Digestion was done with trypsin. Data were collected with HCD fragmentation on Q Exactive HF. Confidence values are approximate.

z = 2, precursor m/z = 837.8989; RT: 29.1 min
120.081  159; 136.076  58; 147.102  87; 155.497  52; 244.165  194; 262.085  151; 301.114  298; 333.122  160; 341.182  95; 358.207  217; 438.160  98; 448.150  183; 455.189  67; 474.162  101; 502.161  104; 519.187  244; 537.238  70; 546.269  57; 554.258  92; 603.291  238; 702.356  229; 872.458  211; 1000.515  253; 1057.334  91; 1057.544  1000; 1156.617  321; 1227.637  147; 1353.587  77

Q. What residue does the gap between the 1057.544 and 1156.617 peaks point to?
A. The peaks are 99.073 apart, matching valine (V) with residue mass 99.068.

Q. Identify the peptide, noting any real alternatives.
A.
- DANM[+15.9949]AVGGAGIVGGMNPK [0.99]

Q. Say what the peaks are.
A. 244.165 y2 | 262.085 internal-NM[+15.9949] | 301.114 b3 | 333.122 internal-ANM[+15.9949] | 341.182 y3-NH3 | 358.207 y3 | 448.150 b4 | 455.189 b5-CH4SO | 502.161 b5-NH3 | 519.187 b5 | 546.269 y5 | 554.258 b6-CH4SO | 603.291 y6 | 702.356 y7 | 872.458 y9 | 1000.515 y11 | 1057.544 y12 | 1156.617 y13 | 1227.637 y14

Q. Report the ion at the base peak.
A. The peak at m/z 1057.544 comes from y12, that is, the last 12 residues (GGAGIVGGMNPK), charge 1+.

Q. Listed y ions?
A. y2, y3, y5, y6, y7, y9, y11, y12, y13 and y14.

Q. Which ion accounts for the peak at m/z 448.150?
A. At m/z 448.150: b4, corresponding to the first 4 residues (DANM), charge 1+.

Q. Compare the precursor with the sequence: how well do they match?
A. The expected m/z is 837.9005, making the error -2.0 ppm.